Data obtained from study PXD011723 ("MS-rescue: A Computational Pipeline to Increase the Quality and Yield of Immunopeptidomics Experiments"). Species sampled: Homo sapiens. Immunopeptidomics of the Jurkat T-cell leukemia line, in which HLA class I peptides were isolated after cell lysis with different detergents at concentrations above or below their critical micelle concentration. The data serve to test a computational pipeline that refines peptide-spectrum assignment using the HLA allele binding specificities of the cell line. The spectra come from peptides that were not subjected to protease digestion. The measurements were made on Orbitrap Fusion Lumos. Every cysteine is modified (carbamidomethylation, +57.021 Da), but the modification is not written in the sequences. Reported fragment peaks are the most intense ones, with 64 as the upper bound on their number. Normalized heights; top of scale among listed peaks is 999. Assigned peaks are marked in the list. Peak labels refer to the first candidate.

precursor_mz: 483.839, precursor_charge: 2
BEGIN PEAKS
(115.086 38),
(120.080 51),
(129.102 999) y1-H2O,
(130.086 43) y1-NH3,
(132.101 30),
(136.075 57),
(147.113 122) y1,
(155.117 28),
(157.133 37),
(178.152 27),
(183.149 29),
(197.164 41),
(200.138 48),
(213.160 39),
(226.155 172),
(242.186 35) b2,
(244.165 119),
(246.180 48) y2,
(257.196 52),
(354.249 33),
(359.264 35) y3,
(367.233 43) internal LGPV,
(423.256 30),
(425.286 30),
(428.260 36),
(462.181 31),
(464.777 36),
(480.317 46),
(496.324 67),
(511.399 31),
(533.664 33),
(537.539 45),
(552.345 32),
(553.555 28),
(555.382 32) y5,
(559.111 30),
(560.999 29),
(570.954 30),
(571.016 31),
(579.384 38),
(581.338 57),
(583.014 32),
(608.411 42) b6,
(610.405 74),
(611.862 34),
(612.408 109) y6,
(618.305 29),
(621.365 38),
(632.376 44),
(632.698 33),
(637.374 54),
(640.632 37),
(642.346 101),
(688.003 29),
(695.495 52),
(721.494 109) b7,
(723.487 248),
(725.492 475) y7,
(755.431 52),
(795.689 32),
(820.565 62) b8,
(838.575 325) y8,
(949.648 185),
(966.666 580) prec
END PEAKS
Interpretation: KLLGPVLVK
ID confidence: very strong, 99%
Lower-ranked matches: none close
Molecular formula: C47H87N11O10
Calculated monoisotopic mass: 965.6637 Da
Matched intensity: 55%
Backbone bonds with an ion: 7 of 8
Taxon: Homo sapiens
Observed mass: 965.663 Da